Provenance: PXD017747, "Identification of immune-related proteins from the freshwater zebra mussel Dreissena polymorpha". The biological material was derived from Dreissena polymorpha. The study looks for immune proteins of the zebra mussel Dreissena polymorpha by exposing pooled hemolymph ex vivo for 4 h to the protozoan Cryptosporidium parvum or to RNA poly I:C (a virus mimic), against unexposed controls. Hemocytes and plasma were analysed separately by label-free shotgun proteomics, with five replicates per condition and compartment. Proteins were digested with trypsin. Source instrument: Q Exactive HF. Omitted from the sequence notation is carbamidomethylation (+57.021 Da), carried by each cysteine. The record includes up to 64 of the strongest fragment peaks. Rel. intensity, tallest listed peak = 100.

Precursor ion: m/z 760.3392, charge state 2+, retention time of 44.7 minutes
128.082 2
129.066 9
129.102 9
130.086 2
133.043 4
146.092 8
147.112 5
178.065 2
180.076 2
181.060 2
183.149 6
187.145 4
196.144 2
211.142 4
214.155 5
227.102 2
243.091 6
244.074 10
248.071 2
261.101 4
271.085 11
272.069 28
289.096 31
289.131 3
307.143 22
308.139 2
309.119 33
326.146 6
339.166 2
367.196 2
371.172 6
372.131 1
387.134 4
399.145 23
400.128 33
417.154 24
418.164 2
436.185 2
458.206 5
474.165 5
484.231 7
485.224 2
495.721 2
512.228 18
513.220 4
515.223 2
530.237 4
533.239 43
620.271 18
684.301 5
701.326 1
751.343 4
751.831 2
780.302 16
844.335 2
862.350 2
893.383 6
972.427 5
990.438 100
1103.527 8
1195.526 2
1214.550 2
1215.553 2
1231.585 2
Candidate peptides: unassigned
Neutral mass: 1518.664 Da